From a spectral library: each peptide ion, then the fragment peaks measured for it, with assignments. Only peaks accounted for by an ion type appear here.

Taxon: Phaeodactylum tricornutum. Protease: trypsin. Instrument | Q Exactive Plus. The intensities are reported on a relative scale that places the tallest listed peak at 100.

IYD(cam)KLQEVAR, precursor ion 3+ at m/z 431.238
101.071 (rel. 5) (Imm-Q)
102.055 (rel. 9) (Imm-E)
112.087 (rel. 4) (Imm-R-NH3)
136.075 (rel. 100) (Imm-Y)
158.092 (rel. 6) (y(1)-NH3+)
175.118 (rel. 33) (y(1)+)
229.130 (rel. 4) (y(2)-NH3+)
242.150 (rel. 3) (int(LQ))
246.156 (rel. 12) (y(2)+)
249.159 (rel. 19) (a(2)+)
301.150 (rel. 18) (int(D(cam)K))
336.118 (rel. 17) (int(YD(cam)))
345.224 (rel. 14) (y(3)+)
414.234 (rel. 7) (int(D(cam)KL))
422.255 (rel. 10) (y(7)++)
474.266 (rel. 18) (y(4)+)
499.766 (rel. 7) (y(8)-NH3++)
508.279 (rel. 16) (y(8)++)
577.293 (rel. 5) (b(4)+)
584.313 (rel. 4) (y(5)-H2O+)
585.301 (rel. 7) (y(5)-NH3+)
589.809 (rel. 9) (y(9)++)
602.324 (rel. 39) (y(5)+)
715.407 (rel. 59) (y(6)+)
843.502 (rel. 23) (y(7)+)
1015.554 (rel. 5) (y(8)+)
How sure: 90%